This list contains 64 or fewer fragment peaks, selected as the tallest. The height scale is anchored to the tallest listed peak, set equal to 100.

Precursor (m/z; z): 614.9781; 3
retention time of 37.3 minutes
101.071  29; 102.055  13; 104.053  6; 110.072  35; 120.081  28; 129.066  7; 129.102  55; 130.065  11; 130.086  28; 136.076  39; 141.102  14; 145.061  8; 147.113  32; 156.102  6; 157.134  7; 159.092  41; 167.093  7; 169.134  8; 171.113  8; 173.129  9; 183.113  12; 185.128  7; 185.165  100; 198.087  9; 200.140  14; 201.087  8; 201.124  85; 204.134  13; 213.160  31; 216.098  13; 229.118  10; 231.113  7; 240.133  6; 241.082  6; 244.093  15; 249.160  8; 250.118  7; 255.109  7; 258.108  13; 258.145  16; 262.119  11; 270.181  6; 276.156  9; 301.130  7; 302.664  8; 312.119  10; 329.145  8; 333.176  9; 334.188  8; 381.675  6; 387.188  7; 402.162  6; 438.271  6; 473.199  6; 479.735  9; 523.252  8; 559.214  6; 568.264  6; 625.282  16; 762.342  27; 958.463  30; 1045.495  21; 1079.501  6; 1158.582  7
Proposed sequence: VLGSQEALSPVH(cam)YEEK
ID confidence: fair, 65%
Runners-up: VLGSQEALSPVHYE(cam)EK [speculative, 5%]
Positional isomers that this scan does not fully resolve.
Peak identities, assuming the first: a2 = 185.165; LS internal = 201.124; y1-H2O = 129.102; imm Y = 136.076; imm H = 110.072; y1 = 147.113; b2 = 213.160; y7 = 958.463; imm Q = 101.071; y1-NH3 = 130.086; y5 = 762.342; y8 = 1045.495; y2-H2O = 258.145; QE internal = 258.108; SQ internal = 216.098; imm E = 102.055; LS-H2O internal = 183.113; y7 2+ = 479.735; SQ-H2O internal = 198.087; y2 = 276.156; LS-CO internal = 173.129; QEA internal = 329.145; LG internal = 171.113; EA internal = 201.087; y8 2+ = 523.252; GS internal = 145.061; y9 = 1158.582; y3-H2O = 387.188; AL-CO internal = 157.134; AL internal = 185.128; b3 = 270.181; GSQE internal = 402.162; y5 2+ = 381.675; y4 = 568.264

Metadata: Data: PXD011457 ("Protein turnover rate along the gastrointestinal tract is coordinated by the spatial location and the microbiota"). Organism: Mus musculus. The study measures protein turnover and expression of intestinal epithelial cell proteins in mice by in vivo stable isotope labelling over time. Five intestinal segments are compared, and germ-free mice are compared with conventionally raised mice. Sample conditions: fraction: SAX fraction pH 3. Protease: trypsin. Fragmentation mode: HCD.